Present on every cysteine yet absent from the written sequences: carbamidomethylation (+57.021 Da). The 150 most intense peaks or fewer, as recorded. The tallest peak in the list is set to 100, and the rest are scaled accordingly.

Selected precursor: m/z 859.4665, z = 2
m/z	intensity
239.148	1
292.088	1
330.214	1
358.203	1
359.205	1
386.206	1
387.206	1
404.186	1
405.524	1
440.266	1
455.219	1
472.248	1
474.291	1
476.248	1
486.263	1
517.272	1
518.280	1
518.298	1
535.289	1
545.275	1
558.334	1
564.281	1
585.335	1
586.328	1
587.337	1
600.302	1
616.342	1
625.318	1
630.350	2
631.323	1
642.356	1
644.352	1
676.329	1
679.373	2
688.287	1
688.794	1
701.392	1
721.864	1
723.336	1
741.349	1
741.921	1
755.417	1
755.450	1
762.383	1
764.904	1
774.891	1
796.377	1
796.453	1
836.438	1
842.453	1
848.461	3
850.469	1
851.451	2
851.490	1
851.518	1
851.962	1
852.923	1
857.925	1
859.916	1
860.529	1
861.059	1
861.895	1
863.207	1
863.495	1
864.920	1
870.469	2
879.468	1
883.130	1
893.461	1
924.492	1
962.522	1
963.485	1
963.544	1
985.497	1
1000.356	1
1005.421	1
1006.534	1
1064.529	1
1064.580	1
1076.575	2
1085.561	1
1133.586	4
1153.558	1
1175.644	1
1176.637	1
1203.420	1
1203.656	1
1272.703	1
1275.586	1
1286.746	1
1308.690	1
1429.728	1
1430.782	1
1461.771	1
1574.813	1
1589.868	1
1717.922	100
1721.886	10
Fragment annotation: y(3) 404.186 | y(4) 517.272 | y(5) 630.350 | y(6) 701.392 | y(7) 848.461 | y(8) 963.485 | y(9) 1076.575 | y(10) 1133.586 | y(13) 1461.771 | b(3) 358.203 | b(4) 472.248 | b(5) 585.335 | b(6) 642.356 | b(7) 755.450 | b(8) 870.469 | b(2)-H2O 239.148 | b(4)-NH3 455.219 | b(6)-NH3 625.318 | a(3) 330.214 | p-H2O++ 850.469 | p 1717.922
Candidate: KQTNIGLDFALLDNR - toss-up, 45%; KQTNLGLDFALLDNR - toss-up, 45%
Neutral mass: 1716.918 Da

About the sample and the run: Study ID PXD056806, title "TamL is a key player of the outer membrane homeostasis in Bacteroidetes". Species: Flavobacterium johnsoniae. The study asks what the TamA-like lipoprotein TamL does in the Bacteroidota Flavobacterium johnsoniae, using an IPTG-controlled TamL depletion strain. Cells were grown with IPTG (TamL expressed) or without it (TamL depleted), and outer membrane fractions and outer membrane vesicles were compared by label-free proteomics, with lipidomics and pull-downs as further analyses. Sample conditions: medium: CYE medium. Protein digestion was performed with trypsin. Recorded on timsTOF Pro.